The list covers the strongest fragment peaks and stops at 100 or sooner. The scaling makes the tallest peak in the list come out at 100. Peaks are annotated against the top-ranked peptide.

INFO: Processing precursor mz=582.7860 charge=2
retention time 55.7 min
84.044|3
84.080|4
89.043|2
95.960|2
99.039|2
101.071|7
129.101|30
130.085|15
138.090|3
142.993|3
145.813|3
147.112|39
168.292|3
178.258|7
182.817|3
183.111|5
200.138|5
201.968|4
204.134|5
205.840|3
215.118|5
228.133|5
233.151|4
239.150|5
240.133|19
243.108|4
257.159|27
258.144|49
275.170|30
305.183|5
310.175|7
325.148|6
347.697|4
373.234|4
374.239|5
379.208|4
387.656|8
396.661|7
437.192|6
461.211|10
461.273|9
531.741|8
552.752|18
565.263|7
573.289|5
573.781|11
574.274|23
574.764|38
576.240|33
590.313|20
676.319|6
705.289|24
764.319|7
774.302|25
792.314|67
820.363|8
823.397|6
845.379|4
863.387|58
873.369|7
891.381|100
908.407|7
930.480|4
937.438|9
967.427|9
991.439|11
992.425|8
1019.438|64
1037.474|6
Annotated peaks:
147.112,y1 +K
204.134,y2 +G
305.183,y3 +T
676.319,y6 +NQE
823.397,y7 +F
937.438,y8 +N
228.133,b2 +QV
129.101,y1-H2O
130.085,y1-NH3
325.148,b3-NH3
101.071,a1
200.138,a2
573.781,prec-H2O++
574.274,prec-NH3++
84.044,immonium E-H2O
84.080,immonium K-NH3
Putative peptide: QVNFNQETGK
Certainty: 90%
PTMs: none | Calculated monoisotopic mass: 1163.5571 Da | Intensity explained: 18% | Cleavages seen: 6 of 9 | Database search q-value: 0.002 | Precursor neutral mass: 1163.557 Da

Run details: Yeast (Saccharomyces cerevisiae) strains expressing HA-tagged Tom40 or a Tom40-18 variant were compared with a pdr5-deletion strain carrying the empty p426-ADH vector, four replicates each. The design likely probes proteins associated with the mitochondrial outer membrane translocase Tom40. Conditions of this sample: organism: Saccharomyces cerevisiae. The digest was prepared with trypsin. Peptides were fragmented with HCD.